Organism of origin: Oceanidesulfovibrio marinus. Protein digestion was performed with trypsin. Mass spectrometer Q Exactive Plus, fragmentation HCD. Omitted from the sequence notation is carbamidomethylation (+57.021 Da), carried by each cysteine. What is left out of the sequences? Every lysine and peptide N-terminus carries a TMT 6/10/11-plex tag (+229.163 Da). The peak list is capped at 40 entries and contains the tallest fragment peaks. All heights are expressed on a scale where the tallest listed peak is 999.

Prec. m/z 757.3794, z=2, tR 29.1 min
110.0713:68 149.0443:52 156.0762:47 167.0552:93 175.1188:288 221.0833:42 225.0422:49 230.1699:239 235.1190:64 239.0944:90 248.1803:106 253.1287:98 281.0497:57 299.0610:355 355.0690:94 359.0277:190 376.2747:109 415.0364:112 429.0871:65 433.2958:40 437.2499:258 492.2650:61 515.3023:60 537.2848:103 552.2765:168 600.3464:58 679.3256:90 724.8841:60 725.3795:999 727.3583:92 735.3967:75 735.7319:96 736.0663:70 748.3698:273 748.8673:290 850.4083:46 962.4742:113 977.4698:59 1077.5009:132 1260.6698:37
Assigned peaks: 175.12 y1 +R | 492.27 b2 +FD | 735.40 b5 +SGV | 850.41 b6 +D | 600.35 y6-CH4SO | 725.38 precursor-CH4SO^2+ | 748.37 precursor-H2O^2+ | 748.87 precursor-NH3^2+ | 230.17 cleaved tag
Match: FDSGVDTAAVM[Oxidation]R
Match confidence: very likely
PTMs: oxidation on M11
Molecular formula: C61[13C]4H105N16[15N]O22S
Bond coverage: 4 of 11
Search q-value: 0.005
Measured neutral mass: 1512.744 Da
Order not fixed by the main ion series: F1-D2, S3-V5, T7-M11